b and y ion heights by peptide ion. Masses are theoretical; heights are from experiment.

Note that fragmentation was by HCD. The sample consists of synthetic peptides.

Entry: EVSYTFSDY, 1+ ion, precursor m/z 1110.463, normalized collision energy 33
182.081	90	y1
229.118	67	b2
297.108	90	y2
316.150	100	b3
384.140	90	y3
479.214	31	b4
531.209	33	y4
580.261	56	b5
632.256	19	y5

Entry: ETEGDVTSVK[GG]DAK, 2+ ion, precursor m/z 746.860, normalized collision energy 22
147.113	7	y1
218.150	21	y2
231.098	8	b2
333.177	16	y3
360.140	8	b3
417.162	4	b4
532.189	11	b5
538.783	3	y9 2+
567.293	7	y10 2+
575.315	32	y4
631.257	22	b6
631.815	42	y11 2+
674.383	14	y5
682.339	11	y12 2+
732.305	12	b7
761.415	43	y6
819.337	2	b8
862.463	100	y7
918.405	5	b9
961.531	34	y8
1076.558	13	y9
1133.580	35	y10
1160.543	8	b10
1262.622	15	y11
1275.570	14	b11
1346.607	5	b12

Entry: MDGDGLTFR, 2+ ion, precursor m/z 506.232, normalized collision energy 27
175.119	5	y1
247.075	40	b2
304.096	7	b3
322.187	6	y2
419.123	6	b4
423.235	24	y3
536.319	8	y4
593.341	46	y5
708.367	12	y6
765.389	92	y7
880.416	100	y8

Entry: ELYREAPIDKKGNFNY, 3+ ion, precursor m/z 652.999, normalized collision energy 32
182.081	100	y1
243.134	14	b2
296.124	26	y2
346.174	5	b5 2+
371.680	1	y6 2+
381.693	30	b6 2+
430.219	28	b7 2+
435.727	8	y7 2+
443.193	2	y3
493.241	3	y8 2+
562.298	8	b4
598.309	5	y10 2+
608.322	2	b10 2+
633.828	2	y11 2+
672.370	9	b11 2+
691.341	17	b5
700.880	4	b12 2+
742.352	6	y6
757.902	10	b13 2+
762.378	69	b6
776.399	1	y13 2+
831.436	16	b14 2+
857.931	5	y14 2+
859.431	2	b7
870.447	4	y7
888.457	15	b15 2+
972.515	10	b8
985.474	10	y8
1087.542	9	b9

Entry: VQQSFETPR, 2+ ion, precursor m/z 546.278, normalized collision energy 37
175.119	11	y1
228.134	42	b2
272.172	26	y2
356.193	9	b3
373.219	32	y3
502.262	24	y4
649.330	26	y5
719.336	2	b6
736.362	73	y6
820.384	9	b7
864.421	100	y7
992.480	4	y8

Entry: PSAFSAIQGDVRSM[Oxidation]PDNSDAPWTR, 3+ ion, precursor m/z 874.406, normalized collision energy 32
175.119	18	y1
185.092	35	b2
256.129	56	b3
276.167	2	y2
403.198	17	b4
462.246	4	y3
490.230	8	b5
559.299	13	y4
561.267	16	b6
579.762	2	y10 2+
615.317	1	b12 2+
630.336	100	y5
674.351	6	b7
732.351	2	b14 2+
745.363	4	y6
774.847	3	y13 2+
802.409	4	b8
824.381	50	y14 2+
832.395	4	y7
838.391	2	b16 2+
859.431	2	b9
881.894	3	y15 2+
910.405	18	y16 2+
946.438	29	y8
974.458	30	b10
1030.976	18	y18 2+
1031.960	12	b20 2+
1066.495	17	y19 2+
1110.011	27	y20 2+
1158.517	13	y10
1183.545	13	y21 2+
1219.064	9	y22 2+
1262.580	13	y23 2+

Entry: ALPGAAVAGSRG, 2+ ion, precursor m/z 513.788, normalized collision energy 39
185.128	8	b2
282.181	4	b3
319.172	3	y3
376.194	26	y4
421.728	29	y10 2+
447.231	76	y5
546.299	55	y6
617.337	50	y7
688.374	36	y8
745.395	100	y9
842.448	44	y10